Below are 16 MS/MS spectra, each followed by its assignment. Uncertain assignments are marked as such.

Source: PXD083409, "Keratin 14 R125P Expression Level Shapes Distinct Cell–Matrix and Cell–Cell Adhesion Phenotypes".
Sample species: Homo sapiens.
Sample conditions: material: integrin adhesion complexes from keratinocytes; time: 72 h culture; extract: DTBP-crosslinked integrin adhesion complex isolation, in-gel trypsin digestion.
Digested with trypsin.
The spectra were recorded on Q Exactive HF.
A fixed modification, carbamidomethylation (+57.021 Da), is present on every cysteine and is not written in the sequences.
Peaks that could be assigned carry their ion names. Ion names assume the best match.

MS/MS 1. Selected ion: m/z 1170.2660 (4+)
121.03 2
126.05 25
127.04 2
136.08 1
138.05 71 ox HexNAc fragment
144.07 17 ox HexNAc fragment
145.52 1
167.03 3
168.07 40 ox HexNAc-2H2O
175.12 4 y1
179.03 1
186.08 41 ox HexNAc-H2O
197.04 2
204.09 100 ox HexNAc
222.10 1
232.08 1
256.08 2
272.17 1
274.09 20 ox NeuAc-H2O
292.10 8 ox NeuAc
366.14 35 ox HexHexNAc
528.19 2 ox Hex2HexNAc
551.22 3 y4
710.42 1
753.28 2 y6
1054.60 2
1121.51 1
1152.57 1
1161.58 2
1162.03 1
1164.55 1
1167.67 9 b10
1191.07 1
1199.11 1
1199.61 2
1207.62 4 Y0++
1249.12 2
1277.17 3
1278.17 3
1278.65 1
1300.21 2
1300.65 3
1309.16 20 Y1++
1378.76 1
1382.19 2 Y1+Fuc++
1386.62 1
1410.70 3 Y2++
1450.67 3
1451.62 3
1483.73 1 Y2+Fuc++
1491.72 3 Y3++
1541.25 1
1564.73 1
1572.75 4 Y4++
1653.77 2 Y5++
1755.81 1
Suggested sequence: KIESINQQLLPLGN[Glycan:HexNAc5Hex5Fuc1NeuAc1]ISDNM[Oxidation]DR via the M+1 peak
Probability: 90%
Formula: C188H314N36O98S; Calculated mass: 4676.0414 Da; Bond coverage: 4 of 20; Protein match: Laminin subunit alpha-3 (LAMA3, Q16787); Protein positions: 2352-2372

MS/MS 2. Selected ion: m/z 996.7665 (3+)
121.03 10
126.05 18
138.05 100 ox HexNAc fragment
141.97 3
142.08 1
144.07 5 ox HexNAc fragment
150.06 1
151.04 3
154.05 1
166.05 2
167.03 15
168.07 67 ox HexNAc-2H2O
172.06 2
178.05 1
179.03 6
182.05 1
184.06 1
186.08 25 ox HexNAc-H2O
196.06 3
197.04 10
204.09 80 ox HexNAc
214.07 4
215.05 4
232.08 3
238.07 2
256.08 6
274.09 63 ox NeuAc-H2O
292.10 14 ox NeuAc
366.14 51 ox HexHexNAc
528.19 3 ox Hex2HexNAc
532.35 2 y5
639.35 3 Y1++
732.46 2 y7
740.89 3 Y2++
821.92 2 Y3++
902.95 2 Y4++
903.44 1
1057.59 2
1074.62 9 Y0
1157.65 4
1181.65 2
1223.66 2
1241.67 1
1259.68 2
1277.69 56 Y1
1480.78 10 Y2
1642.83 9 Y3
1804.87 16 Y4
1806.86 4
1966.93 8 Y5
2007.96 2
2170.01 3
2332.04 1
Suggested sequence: LN[Glycan:HexNAc4Hex5NeuAc1]DTVGVTKK
Probability: 90%
Formula: C119H202N18O69; Calculated mass: 2987.2851 Da; Bond coverage: 2 of 9; Protein match: Laminin subunit alpha-3 (LAMA3, Q16787); Protein positions: 2750-2759

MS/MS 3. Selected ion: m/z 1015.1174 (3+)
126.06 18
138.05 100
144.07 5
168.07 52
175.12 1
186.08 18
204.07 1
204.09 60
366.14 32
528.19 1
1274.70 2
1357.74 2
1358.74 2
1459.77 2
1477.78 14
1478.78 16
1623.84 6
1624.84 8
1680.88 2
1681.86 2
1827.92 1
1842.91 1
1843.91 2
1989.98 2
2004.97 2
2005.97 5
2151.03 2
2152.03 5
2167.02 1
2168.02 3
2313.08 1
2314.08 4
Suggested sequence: unidentified

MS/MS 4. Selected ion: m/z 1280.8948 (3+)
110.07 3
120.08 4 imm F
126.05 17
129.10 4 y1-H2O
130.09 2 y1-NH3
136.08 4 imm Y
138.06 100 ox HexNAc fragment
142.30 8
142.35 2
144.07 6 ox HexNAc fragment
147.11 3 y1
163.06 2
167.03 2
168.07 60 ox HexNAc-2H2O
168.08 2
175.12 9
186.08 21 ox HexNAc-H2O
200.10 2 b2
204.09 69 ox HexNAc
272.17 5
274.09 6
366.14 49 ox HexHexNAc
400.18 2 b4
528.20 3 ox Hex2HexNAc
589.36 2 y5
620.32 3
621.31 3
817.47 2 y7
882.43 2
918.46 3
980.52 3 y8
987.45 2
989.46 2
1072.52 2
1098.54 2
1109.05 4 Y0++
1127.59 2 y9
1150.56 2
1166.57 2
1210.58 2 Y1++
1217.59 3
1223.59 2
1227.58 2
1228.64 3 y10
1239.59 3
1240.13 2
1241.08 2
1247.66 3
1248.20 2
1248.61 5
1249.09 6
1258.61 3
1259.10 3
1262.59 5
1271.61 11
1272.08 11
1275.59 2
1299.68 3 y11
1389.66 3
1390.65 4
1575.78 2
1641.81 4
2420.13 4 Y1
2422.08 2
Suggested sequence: AQEALSM[Oxidation]GN[Glycan:HexNAc4Hex5]ATFYEVESILK via the M+1 peak
Probability: 90%
Formula: C159H255N27O79S; Calculated mass: 3838.6487 Da; Bond coverage: 9 of 19; Protein match: Laminin subunit gamma-2 (LAMC2, Q13753); Protein positions: 934-953

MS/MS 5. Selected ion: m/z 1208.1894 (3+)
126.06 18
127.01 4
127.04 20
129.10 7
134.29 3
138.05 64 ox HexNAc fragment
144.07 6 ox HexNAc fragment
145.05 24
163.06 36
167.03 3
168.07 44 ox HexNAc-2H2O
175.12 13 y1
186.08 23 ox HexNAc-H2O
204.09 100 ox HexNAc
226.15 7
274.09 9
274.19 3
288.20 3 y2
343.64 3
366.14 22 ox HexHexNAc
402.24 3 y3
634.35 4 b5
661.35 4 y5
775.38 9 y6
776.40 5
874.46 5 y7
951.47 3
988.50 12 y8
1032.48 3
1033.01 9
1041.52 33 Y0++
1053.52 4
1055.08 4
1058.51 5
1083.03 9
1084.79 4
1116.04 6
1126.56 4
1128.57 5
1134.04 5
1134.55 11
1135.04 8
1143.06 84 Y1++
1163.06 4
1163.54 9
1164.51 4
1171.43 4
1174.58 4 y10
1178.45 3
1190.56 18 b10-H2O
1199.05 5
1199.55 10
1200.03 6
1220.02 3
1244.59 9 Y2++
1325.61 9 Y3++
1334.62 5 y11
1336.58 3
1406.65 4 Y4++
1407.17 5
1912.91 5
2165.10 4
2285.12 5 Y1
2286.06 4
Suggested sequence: KYQTLN[Glycan:HexNAc2Hex7]CSVNVNCVNIR
Probability: 90%
Formula: C144H240N30O73S2; Calculated mass: 3621.5431 Da; Bond coverage: 10 of 16; Protein match: Integrin alpha-6 (ITGA6, P23229); Protein positions: 961-977

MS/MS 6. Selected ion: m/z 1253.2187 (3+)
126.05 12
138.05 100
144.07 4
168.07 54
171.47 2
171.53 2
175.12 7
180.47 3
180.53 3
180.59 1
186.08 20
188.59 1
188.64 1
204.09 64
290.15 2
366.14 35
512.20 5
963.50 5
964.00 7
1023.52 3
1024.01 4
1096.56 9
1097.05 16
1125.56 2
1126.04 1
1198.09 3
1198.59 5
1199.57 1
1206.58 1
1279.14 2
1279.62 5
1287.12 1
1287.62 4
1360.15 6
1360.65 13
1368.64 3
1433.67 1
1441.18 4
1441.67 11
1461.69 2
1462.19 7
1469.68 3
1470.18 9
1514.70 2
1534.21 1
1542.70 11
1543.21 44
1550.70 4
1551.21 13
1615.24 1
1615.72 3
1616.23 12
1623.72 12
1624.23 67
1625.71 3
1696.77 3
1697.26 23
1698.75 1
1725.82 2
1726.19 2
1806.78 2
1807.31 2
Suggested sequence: no peptide assigned

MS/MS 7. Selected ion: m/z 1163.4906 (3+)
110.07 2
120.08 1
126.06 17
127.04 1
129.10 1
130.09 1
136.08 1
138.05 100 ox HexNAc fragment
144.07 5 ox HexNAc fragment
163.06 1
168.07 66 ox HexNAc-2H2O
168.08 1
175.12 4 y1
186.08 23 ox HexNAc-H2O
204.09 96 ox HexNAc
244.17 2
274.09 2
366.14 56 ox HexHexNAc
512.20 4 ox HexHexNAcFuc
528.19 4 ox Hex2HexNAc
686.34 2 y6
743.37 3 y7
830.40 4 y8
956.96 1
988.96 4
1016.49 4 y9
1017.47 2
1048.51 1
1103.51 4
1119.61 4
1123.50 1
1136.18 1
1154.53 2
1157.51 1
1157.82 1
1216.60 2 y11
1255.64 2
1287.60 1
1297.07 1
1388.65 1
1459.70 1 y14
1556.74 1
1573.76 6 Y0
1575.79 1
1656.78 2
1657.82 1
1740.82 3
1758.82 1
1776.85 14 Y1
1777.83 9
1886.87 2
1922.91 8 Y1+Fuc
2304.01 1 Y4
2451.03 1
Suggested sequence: NATASLWSGPGLEDR carrying about 1915 Da of N-glycan of unsettled composition
Probability: 90%

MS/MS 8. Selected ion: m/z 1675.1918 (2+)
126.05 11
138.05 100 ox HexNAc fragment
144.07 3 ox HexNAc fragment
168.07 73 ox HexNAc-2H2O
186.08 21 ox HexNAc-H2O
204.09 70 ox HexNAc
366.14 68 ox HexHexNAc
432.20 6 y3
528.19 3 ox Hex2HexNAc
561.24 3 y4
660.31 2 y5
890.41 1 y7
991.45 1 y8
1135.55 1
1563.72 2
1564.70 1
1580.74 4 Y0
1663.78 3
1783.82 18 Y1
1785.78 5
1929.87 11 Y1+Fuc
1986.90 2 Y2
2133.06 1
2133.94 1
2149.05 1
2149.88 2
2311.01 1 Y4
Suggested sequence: TFNLN[Glycan:HexNAc4Hex5Fuc1]TTEVEPCR
Probability: 90%
Formula: C134H217N23O73S; Calculated mass: 3348.3696 Da; Bond coverage: 5 of 12; Protein match: Laminin subunit alpha-3 (LAMA3, Q16787); Protein positions: 2580-2592

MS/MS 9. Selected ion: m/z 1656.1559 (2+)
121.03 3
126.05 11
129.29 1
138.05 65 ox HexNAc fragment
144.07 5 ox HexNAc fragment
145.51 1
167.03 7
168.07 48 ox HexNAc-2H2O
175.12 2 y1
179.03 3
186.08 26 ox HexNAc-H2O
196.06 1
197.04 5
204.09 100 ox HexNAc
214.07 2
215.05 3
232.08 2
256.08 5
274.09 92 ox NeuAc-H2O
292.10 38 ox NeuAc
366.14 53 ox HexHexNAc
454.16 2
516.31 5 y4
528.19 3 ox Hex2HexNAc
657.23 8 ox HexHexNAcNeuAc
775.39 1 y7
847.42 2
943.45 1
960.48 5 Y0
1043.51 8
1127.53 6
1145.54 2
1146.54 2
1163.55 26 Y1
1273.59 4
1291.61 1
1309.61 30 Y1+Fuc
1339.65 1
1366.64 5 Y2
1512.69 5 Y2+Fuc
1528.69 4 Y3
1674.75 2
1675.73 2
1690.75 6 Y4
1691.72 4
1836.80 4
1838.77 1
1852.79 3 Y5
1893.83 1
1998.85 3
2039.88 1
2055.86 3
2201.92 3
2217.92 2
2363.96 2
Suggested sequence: N[Glycan:HexNAc4Hex5Fuc1NeuAc2]ASGDELVR
Probability: 90%
Formula: C128H211N19O81; Calculated mass: 3310.2976 Da; Bond coverage: 3 of 8; Protein match: Laminin subunit alpha-3 (LAMA3, Q16787); Protein positions: 2162-2170

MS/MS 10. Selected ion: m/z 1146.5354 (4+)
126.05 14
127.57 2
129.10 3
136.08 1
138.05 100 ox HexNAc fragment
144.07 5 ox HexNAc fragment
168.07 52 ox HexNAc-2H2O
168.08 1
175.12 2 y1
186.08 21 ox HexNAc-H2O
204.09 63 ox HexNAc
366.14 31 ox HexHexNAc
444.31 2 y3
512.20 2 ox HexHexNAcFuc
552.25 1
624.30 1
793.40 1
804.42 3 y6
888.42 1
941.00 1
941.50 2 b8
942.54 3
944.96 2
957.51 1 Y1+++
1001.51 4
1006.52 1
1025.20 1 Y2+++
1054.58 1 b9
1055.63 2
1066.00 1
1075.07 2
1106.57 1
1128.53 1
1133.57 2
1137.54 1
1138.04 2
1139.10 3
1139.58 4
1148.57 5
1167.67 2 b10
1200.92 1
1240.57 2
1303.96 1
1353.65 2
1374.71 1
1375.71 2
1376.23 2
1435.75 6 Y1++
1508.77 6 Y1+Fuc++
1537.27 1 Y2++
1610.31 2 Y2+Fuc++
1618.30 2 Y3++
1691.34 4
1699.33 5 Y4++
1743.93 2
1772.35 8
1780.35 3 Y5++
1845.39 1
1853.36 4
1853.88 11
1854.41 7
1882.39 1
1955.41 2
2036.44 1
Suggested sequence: KIESINQQLLPLGNISDNMDRIR with an N-glycan of about 1915 Da, composition not settled, taking the precursor as the M+1 isotope peak
Probability: 90%

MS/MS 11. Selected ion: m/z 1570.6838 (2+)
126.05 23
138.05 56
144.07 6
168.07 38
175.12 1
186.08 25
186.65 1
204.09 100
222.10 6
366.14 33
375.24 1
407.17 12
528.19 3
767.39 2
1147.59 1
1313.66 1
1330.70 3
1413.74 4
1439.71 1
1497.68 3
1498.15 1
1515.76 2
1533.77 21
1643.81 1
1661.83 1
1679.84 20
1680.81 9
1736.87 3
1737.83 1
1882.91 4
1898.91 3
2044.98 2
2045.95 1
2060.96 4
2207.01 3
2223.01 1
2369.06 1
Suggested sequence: unidentified

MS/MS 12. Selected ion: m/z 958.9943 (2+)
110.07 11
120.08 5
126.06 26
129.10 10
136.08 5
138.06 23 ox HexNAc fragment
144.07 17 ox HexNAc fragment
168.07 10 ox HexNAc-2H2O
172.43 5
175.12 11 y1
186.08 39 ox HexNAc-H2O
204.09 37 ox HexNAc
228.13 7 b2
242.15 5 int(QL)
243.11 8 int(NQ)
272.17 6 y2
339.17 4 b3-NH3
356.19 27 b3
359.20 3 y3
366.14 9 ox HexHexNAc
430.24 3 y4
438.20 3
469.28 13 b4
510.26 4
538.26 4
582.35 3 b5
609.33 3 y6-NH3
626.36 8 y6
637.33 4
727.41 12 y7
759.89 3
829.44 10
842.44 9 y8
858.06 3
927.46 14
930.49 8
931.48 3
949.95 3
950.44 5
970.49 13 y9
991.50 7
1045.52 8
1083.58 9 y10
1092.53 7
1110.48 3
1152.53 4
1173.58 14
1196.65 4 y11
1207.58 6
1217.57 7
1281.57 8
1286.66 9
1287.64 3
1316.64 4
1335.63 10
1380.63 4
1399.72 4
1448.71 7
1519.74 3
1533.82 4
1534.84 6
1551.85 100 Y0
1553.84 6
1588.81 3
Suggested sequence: INQLLQDTPVASPR with O-linked sugar of composition HexNAc1Hex1 (+365.132 Da); the site is not settled
Probability: 90%

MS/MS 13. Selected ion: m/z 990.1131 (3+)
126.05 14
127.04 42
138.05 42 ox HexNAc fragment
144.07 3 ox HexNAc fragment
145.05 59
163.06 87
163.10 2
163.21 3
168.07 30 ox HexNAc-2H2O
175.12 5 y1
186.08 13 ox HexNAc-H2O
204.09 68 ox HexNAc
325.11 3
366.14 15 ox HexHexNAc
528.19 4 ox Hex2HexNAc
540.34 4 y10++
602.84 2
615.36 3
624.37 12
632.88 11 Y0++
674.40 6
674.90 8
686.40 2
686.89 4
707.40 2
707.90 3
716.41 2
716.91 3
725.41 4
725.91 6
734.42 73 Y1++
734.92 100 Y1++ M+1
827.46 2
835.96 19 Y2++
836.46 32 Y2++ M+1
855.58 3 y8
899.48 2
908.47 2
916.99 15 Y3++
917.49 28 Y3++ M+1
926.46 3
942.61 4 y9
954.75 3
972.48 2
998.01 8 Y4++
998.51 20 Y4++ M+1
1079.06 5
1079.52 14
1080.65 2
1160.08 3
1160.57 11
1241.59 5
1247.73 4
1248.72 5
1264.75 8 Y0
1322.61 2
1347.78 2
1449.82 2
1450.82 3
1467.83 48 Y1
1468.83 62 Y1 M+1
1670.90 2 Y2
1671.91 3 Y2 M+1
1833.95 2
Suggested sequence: AN[Glycan:HexNAc2Hex8]HSGAVVLLKR via the M+1 peak
Probability: 90%
Formula: C119H203N21O65; Calculated mass: 2966.3225 Da; Bond coverage: 4 of 11; Protein match: Integrin alpha-6 (ITGA6, P23229); Protein positions: 322-333

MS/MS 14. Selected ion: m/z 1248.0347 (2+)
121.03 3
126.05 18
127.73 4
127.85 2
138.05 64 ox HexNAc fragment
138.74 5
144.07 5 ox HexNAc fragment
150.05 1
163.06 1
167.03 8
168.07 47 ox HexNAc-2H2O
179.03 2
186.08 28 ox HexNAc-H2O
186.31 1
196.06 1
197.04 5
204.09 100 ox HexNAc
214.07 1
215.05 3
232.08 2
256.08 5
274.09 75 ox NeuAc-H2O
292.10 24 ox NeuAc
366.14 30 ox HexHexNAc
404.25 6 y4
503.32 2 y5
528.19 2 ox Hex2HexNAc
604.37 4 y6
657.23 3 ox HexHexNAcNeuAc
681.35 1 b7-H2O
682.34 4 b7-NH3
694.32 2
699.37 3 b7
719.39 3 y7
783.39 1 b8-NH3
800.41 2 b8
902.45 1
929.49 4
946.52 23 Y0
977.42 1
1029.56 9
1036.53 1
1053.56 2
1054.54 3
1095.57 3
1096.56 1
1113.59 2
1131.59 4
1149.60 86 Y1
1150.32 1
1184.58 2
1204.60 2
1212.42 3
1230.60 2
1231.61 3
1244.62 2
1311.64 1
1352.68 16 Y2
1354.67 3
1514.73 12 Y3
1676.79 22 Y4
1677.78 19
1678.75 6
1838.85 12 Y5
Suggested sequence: LN[Glycan:HexNAc3Hex4NeuAc1]DTVGVTK
Probability: 90%
Formula: C99H167N15O58; Calculated mass: 2494.0579 Da; Bond coverage: 6 of 8; Protein match: Laminin subunit alpha-3 (LAMA3, Q16787); Protein positions: 2750-2758

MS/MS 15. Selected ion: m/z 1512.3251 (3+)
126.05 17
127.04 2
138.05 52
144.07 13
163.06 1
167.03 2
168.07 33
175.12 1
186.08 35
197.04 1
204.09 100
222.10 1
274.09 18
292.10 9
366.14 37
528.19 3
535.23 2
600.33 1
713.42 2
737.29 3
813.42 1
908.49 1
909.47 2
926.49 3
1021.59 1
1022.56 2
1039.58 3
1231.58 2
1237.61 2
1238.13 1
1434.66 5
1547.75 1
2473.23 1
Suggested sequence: none found

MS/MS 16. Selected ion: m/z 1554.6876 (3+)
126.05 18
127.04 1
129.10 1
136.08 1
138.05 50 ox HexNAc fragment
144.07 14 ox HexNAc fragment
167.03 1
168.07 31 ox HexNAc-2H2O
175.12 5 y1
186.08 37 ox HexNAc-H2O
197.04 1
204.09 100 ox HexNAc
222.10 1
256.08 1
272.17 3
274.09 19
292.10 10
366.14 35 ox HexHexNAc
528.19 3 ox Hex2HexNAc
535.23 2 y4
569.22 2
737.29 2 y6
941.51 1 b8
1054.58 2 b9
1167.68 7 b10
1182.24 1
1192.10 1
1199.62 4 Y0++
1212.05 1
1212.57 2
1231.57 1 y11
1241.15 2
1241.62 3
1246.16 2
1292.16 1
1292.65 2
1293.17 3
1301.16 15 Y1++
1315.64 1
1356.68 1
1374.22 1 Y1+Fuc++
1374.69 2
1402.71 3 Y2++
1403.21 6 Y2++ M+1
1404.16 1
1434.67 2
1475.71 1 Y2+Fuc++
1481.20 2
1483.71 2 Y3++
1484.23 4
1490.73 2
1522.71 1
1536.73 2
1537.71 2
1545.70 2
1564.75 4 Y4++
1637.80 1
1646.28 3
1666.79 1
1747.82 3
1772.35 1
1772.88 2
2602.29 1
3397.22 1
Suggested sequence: KIESINQQLLPLGNISDNMDR with an N-glycan of about 2264 Da, composition not settled
Probability: 90%